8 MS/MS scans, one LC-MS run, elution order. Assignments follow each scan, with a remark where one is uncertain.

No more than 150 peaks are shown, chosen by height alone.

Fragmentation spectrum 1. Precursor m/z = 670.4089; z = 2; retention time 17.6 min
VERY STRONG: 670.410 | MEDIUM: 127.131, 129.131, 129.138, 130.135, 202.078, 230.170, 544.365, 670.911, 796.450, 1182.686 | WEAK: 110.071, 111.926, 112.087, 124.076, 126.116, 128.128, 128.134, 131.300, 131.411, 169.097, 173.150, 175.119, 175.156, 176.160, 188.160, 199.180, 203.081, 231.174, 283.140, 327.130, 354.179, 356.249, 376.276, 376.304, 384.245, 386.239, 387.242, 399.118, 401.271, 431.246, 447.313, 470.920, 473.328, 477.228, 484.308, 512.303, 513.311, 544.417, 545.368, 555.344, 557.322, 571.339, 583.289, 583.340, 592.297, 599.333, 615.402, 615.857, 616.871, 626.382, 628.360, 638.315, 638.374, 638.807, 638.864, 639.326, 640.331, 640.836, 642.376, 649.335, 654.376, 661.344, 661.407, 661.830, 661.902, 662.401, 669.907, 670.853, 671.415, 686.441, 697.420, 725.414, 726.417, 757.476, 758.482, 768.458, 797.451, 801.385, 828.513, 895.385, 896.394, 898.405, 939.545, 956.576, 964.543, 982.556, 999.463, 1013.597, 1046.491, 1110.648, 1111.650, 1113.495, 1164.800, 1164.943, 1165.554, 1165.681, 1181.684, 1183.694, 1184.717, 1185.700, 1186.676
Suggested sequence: [TMT6plex]-PGQAAAAPAK[TMT6plex]
Confidence: 99%
Peak annotations:
126.116: reporter ion
127.131: reporter ion
128.128: reporter ion
128.134: reporter ion
129.131: reporter ion
129.138: reporter ion
130.135: reporter ion
169.097: int. AP
230.170: tag ion
231.174: tag ion isotope
356.249: a2
376.276: y1
384.245: b2
447.313: y2
484.308: a3
512.303: b3
513.311: b3 isotope
544.365: y3
545.368: y3 isotope
555.344: a4
583.340: b4
615.402: y4
626.382: a5
654.376: b5
661.407: precursor-H2O++
670.410: precursor++
670.911: precursor++ isotope
671.415: precursor++ 2nd isotope
686.441: y5
697.420: a6
725.414: b6
726.417: b6 isotope
757.476: y6
758.482: y6 isotope
768.458: a7
796.450: b7
797.451: b7 isotope
828.513: y7
939.545: y8-NH3
956.576: y8
964.543: b9
1013.597: y9

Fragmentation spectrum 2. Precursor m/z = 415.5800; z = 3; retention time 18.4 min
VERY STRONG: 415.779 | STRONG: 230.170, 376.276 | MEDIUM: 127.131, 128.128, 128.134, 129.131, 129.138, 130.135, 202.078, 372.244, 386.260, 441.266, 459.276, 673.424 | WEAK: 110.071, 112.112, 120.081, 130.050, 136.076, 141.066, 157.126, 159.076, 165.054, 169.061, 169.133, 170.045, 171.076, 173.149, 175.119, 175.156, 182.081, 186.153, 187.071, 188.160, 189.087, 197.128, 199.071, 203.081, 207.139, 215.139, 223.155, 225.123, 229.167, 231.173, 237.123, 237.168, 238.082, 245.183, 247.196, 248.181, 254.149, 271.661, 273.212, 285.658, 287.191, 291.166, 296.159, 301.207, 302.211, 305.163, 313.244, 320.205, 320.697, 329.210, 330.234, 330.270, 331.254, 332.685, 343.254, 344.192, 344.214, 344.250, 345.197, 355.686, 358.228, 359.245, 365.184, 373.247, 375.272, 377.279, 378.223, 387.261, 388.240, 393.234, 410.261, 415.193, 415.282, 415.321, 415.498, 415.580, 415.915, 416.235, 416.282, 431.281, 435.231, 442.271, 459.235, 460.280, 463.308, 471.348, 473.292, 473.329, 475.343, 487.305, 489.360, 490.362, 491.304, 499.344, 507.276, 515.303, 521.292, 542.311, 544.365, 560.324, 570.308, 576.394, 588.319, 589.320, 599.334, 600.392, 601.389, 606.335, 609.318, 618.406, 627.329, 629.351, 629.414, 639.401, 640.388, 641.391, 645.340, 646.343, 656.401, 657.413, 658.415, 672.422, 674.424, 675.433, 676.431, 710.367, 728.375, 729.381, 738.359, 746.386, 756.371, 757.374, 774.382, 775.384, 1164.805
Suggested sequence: unknown

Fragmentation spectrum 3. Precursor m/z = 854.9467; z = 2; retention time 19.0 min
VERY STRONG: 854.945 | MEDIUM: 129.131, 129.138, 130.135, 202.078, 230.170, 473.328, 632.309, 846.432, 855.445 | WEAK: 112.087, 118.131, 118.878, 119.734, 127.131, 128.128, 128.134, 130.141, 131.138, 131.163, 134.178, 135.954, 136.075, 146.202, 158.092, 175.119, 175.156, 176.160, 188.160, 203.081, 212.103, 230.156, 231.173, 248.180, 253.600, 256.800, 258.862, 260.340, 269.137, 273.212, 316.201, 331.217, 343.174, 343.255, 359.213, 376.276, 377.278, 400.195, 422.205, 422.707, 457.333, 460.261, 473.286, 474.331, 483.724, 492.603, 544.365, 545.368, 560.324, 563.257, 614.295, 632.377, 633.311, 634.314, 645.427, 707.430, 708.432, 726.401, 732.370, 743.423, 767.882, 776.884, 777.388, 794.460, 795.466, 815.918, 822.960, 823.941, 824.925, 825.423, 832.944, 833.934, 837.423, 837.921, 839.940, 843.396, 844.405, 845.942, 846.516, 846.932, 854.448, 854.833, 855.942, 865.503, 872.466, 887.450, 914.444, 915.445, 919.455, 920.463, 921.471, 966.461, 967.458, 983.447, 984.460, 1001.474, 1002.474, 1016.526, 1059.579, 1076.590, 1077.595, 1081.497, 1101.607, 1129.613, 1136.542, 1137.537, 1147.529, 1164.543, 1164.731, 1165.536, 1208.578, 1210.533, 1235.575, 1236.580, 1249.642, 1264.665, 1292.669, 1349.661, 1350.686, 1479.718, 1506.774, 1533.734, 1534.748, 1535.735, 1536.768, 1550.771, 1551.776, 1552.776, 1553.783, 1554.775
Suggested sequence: [TMT6plex]-ETGDPNASYAPK[TMT6plex] selected as M+1
Confidence: 60%
Other possibilities: [TMT6plex]-ETGDPN[Deamidated]ASYAPK[TMT6plex] (prob. 25%)
A deamidated peptide is hard to tell from a heavier isotope of the unmodified one.
Peak annotations, assuming the first:
127.131: reporter ion
128.128: reporter ion
128.134: reporter ion
129.131: reporter ion
129.138: reporter ion
130.135: reporter ion
130.141: reporter ion
131.138: reporter ion
136.075: imm Y
230.170: tag ion
231.173: tag ion isotope
331.217: a1
359.213: b1
376.276: y1
377.278: y1 isotope
460.261: b2
473.328: y2
474.331: y2 isotope
544.365: y3
545.368: y3 isotope
614.295: b4-H2O
632.309: b4
633.311: b4 isotope
634.314: b4 2nd isotope
707.430: y4
708.432: y4 isotope
794.460: y5
795.466: y5 isotope
845.942: precursor-NH3++
854.448: precursor++
854.945: precursor++ isotope
855.445: precursor++ 2nd isotope
855.942: precursor++ 3rd isotope
865.503: y6
914.444: b7
915.445: b7 isotope
1001.474: b8
1002.474: b8 isotope
1076.590: y8
1077.595: y8 isotope
1136.542: a9
1137.537: a9 isotope
1164.543: b9
1165.536: b9 isotope
1235.575: b10
1236.580: b10 isotope

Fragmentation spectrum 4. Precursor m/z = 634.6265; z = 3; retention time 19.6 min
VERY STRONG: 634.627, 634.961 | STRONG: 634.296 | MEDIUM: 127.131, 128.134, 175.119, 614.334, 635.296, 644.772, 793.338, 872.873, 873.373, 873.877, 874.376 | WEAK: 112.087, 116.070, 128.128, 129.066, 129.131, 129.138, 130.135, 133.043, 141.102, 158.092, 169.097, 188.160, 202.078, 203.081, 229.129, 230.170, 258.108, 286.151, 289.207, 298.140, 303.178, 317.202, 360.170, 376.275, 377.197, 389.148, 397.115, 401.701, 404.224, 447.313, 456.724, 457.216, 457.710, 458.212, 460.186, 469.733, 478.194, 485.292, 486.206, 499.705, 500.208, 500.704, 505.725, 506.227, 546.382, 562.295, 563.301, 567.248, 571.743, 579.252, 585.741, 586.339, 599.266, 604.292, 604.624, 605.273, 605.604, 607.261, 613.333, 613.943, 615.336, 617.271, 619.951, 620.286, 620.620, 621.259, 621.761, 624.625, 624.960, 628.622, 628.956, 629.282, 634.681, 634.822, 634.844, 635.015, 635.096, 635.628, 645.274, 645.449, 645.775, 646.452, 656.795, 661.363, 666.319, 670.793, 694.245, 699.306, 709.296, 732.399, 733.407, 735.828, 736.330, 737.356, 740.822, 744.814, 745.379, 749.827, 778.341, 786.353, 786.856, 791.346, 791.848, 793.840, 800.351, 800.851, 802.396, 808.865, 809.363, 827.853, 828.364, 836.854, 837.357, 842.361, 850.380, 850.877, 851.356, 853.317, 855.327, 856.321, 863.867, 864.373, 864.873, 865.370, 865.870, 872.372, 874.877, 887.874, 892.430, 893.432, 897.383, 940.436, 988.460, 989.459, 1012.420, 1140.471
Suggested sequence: [TMT6plex]-SPAEMGADC[Carbamidomethyl]AVGTTQR and a sodium ion in place of a proton (+21.982 Da), position not fixed by the fragments
Confidence: 90%
Peak annotations:
112.087: imm R-NH3
127.131: reporter ion
128.128: reporter ion
128.134: reporter ion
129.131: reporter ion
129.138: reporter ion
130.135: reporter ion
133.043: imm C(cam)
158.092: y1-NH3
175.119: y1
230.170: tag ion
286.151: y2-NH3
289.207: a1
298.140: int. PAE
303.178: y2
317.202: b1
389.148: int. AEMG
397.115: int. MGAD[Cation:Na]
404.224: y3
485.292: b3
562.295: y5
563.301: y5 isotope
579.252: y11++
586.339: a4
614.334: b4
615.336: b4 isotope
628.622: precursor-H2O+++
628.956: precursor-H2O+++ isotope
634.627: precursor+++
644.772: y12++
645.274: y12++ isotope
645.775: y12++ 2nd isotope
661.363: y6
709.296: y13++
732.399: y7
733.407: y7 isotope
744.814: y14++
745.379: b5
793.338: y15++
793.840: y15++ isotope
802.396: b6
892.430: y8
893.432: y8 isotope
1012.420: y9-NH3
1140.471: y11-NH3

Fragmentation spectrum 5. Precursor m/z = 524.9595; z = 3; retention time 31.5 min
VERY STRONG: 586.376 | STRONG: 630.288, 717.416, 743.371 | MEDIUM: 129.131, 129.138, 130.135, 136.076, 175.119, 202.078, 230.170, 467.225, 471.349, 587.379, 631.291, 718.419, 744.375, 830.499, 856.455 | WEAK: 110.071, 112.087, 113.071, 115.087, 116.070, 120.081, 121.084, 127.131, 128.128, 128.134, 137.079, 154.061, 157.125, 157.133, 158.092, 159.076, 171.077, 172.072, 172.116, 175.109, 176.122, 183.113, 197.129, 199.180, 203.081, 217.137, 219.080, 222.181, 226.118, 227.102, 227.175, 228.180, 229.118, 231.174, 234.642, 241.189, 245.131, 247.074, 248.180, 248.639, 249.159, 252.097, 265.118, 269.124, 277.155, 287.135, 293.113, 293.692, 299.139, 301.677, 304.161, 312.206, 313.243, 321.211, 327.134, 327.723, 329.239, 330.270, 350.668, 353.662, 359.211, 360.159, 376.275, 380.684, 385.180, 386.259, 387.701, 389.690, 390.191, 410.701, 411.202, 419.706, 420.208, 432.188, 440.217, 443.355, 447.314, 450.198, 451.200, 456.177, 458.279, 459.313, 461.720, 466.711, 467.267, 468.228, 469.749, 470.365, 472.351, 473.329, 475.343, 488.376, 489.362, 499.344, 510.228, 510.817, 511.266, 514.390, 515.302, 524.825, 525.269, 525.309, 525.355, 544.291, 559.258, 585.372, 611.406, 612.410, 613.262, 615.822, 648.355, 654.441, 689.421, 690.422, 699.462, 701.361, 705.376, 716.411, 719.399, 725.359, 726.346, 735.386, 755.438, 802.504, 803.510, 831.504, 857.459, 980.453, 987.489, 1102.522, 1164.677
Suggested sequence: K[TMT6plex]LDMIIYYER
Confidence: 95%
Peak annotations:
112.087: imm R-NH3
127.131: reporter ion
128.128: reporter ion
128.134: reporter ion
129.131: reporter ion
129.138: reporter ion
130.135: reporter ion
136.076: imm Y
137.079: imm Y isotope
158.092: y1-NH3
175.119: y1
176.122: y1 isotope
217.137: int. MI-CO
219.080: int. DM-CO
227.175: b2-H2O++
229.118: int. LD
230.170: tag ion
231.174: tag ion isotope
245.131: int. MI
247.074: int. DM
249.159: int. IY-CO
265.118: int. YE-CO
277.155: int. IY
287.135: y2-NH3
293.113: int. YE
293.692: b3++
299.139: int. YY-CO
304.161: y2
327.134: int. YY
330.270: a1
359.211: b4++
360.159: int. LDM
440.217: int. IYY
443.355: a2
450.198: y3-NH3
451.200: y3-NH3 isotope
456.177: int. YYE
467.225: y3
468.228: y3 isotope
471.349: b2
472.351: b2 isotope
586.376: b3
587.379: b3 isotope
613.262: y4-NH3
630.288: y4
631.291: y4 isotope
689.421: a4
690.422: a4 isotope
717.416: b4
718.419: b4 isotope
725.359: y5-H2O
726.346: y5-NH3
743.371: y5
744.375: y5 isotope
802.504: a5
803.510: a5 isotope
830.499: b5
831.504: b5 isotope
856.455: y6
857.459: y6 isotope
987.489: y7
1102.522: y8

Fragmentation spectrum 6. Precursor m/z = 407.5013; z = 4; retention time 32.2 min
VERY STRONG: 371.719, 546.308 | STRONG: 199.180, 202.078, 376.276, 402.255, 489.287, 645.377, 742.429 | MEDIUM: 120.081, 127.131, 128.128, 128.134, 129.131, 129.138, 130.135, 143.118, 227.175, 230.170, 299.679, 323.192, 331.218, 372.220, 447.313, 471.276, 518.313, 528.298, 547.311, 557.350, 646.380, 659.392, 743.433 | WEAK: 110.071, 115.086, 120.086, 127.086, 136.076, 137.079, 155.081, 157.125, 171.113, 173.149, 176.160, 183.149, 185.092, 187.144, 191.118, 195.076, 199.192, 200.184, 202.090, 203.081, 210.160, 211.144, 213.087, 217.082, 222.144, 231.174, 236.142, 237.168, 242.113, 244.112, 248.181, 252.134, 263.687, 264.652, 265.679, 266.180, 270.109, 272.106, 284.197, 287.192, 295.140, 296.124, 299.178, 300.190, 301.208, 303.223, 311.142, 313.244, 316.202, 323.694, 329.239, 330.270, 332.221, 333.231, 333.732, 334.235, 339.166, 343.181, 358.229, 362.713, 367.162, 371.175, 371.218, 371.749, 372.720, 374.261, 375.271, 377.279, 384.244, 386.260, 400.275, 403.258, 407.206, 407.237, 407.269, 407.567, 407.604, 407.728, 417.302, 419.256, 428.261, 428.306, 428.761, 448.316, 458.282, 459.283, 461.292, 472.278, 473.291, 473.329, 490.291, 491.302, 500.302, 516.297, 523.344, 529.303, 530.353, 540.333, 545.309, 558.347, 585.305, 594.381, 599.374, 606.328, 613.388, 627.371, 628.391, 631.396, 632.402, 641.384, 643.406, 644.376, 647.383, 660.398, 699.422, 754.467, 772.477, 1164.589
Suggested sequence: [TMT6plex]-TASGIIIPDT[Dehydrated]AK[TMT6plex]
Confidence: 90%
Peak annotations:
127.086: int. T[Dehydrated]A-CO
127.131: reporter ion
128.128: reporter ion
128.134: reporter ion
129.131: reporter ion
129.138: reporter ion
130.135: reporter ion
143.118: int. GI-CO
155.081: int. T[Dehydrated]A
171.113: int. GI
183.149: int. IP-CO
185.092: int. PD-CO
199.180: int. II-CO
200.184: int. II-CO isotope
211.144: int. IP
213.087: int. PD
227.175: int. II
230.170: tag ion
231.174: tag ion isotope
265.679: y3++
266.180: y3++ isotope
270.109: int. DT[Dehydrated]A
284.197: int. GII
296.124: int. PDT[Dehydrated]
303.223: a1
323.192: y4++
323.694: y4++ isotope
331.218: b1
332.221: b1 isotope
362.713: y5-H2O++
367.162: int. PDT[Dehydrated]A
371.719: y5++
372.220: y5++ isotope
372.720: y5++ 2nd isotope
374.261: a2
376.276: y1
377.279: y1 isotope
384.244: b2-H2O
402.255: b2
403.258: b2 isotope
419.256: y6-H2O++
428.261: y6++
428.761: y6++ isotope
447.313: y2
448.316: y2 isotope
461.292: a3
471.276: b3-H2O
472.278: b3-H2O isotope
489.287: b3
490.291: b3 isotope
518.313: a4
528.298: b4-H2O
529.303: b4-H2O isotope
530.353: y3
546.308: b4
547.311: b4 isotope
627.371: y4-H2O
631.396: a5
632.402: a5 isotope
641.384: b5-H2O
645.377: y4
646.380: y4 isotope
647.383: y4 2nd isotope
659.392: b5
660.398: b5 isotope
742.429: y5
743.433: y5 isotope
754.467: b6-H2O
772.477: b6

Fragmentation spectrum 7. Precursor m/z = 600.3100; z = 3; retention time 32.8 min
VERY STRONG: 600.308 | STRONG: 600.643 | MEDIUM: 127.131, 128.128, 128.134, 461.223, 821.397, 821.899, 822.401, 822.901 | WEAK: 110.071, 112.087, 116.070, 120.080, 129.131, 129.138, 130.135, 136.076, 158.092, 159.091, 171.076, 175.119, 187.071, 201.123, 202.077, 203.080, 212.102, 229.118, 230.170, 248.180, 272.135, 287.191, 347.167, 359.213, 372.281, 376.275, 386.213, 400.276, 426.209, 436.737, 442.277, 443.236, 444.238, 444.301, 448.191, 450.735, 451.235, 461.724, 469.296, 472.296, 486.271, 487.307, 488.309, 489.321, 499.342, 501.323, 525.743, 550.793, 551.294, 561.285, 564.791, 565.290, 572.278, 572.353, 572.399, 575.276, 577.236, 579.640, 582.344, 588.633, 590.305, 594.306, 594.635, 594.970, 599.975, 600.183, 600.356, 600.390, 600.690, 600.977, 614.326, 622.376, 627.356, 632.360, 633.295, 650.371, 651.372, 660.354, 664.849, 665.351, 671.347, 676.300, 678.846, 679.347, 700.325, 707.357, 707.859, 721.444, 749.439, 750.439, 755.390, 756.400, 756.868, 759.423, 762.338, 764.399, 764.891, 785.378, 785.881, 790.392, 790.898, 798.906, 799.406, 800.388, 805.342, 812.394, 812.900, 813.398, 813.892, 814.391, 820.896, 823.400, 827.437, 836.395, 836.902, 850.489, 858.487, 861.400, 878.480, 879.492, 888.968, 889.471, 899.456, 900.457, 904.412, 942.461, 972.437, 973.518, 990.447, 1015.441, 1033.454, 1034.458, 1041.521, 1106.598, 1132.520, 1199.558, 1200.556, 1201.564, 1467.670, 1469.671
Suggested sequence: [TMT6plex]-GLSYVEVEVEGPNR with a sodium ion in place of a proton (+21.982 Da); the site is not settled
Confidence: 90%
Peak annotations:
112.087: imm R-NH3
127.131: reporter ion
128.128: reporter ion
128.134: reporter ion
129.131: reporter ion
129.138: reporter ion
130.135: reporter ion
136.076: imm Y
158.092: y1-NH3
175.119: y1
230.170: tag ion
272.135: y2-NH3
287.191: b1
372.281: a2
386.213: y3
400.276: b2
426.209: y4-NH3
443.236: y4
444.238: y4 isotope
469.296: b3-H2O
487.307: b3
488.309: b3 isotope
525.743: y9++
572.278: y5
575.276: y10++
594.306: precursor-H2O+++
594.635: precursor-NH3+++
594.970: precursor-NH3+++ isotope
600.308: precursor+++
600.643: precursor+++ isotope
600.977: precursor+++ 2nd isotope
622.376: a4
632.360: b4-H2O
650.371: b4
651.372: b4 isotope
671.347: y6
700.325: y12++
721.444: a5
749.439: b5
750.439: b5 isotope
756.868: y13++
800.388: y7
899.456: y8
900.457: y8 isotope
1033.454: y9-NH3
1034.458: y9-NH3 isotope
1132.520: y10-NH3

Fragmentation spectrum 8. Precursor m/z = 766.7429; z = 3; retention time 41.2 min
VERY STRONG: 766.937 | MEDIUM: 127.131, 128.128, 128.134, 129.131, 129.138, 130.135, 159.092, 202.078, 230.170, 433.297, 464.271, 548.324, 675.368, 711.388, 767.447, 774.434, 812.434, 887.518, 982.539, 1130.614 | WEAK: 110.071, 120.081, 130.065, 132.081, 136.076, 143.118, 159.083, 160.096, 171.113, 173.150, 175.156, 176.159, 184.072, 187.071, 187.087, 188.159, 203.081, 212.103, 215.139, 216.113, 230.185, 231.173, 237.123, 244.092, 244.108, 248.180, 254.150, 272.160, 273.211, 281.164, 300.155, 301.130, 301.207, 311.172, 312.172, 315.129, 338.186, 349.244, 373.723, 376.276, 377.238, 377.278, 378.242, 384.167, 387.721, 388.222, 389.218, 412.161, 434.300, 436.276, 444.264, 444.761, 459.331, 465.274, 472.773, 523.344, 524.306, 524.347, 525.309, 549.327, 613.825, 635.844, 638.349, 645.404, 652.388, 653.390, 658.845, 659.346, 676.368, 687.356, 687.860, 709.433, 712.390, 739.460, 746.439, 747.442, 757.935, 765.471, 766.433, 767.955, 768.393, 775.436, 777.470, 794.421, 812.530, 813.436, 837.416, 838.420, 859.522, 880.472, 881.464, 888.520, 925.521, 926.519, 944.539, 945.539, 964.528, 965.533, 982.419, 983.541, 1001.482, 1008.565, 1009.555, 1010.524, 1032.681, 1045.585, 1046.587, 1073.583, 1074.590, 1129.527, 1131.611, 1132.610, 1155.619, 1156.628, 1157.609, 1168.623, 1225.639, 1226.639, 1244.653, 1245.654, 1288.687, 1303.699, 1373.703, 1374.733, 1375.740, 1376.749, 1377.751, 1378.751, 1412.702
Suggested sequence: [TMT6plex]-AYPNVLGEGWGLTYDGK[TMT6plex]
Confidence: 99%
Peak annotations:
127.131: reporter ion
128.128: reporter ion
128.134: reporter ion
129.131: reporter ion
129.138: reporter ion
130.135: reporter ion
136.076: imm Y
143.118: int. LG-CO
159.092: imm W
160.096: imm W isotope
171.113: int. LG
187.071: int. GE
212.103: int. PN
215.139: int. LT
216.113: int. GW-CO
230.170: tag ion
231.173: tag ion isotope
244.092: int. GEG
244.108: int. GW
254.150: int. GLT-H2O
272.160: int. GLT
273.211: a1
300.155: int. LGE
301.130: int. GWG
301.207: b1
311.172: int. PNV
376.276: y1
377.278: y1 isotope
433.297: y2
434.300: y2 isotope
436.276: a2
464.271: b2
465.274: b2 isotope
548.324: y3
549.327: y3 isotope
675.368: b4
676.368: b4 isotope
711.388: y4
712.390: y4 isotope
746.439: a5
747.442: a5 isotope
774.434: b5
775.436: b5 isotope
794.421: y5-H2O
812.434: y5
813.436: y5 isotope
859.522: a6
887.518: b6
888.520: b6 isotope
925.521: y6
926.519: y6 isotope
944.539: b7
945.539: b7 isotope
964.528: y7-H2O
965.533: y7-H2O isotope
982.539: y7
983.541: y7 isotope
1045.585: a8
1046.587: a8 isotope
1073.583: b8
1074.590: b8 isotope
1130.614: b9
1131.611: b9 isotope
1132.610: b9 2nd isotope
1168.623: y8
1225.639: y9
1226.639: y9 isotope
1373.703: b11

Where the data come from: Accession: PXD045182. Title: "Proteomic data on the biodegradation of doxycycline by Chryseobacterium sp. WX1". Source species: Chryseobacterium sp. P567. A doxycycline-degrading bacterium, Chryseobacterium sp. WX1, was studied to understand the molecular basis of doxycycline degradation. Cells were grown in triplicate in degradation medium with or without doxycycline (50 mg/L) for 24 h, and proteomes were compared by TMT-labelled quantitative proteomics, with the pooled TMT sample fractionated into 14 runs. Digestion of the proteins employed trypsin. Instrument used: Orbitrap Exploris 480. Fragmentation used: HCD.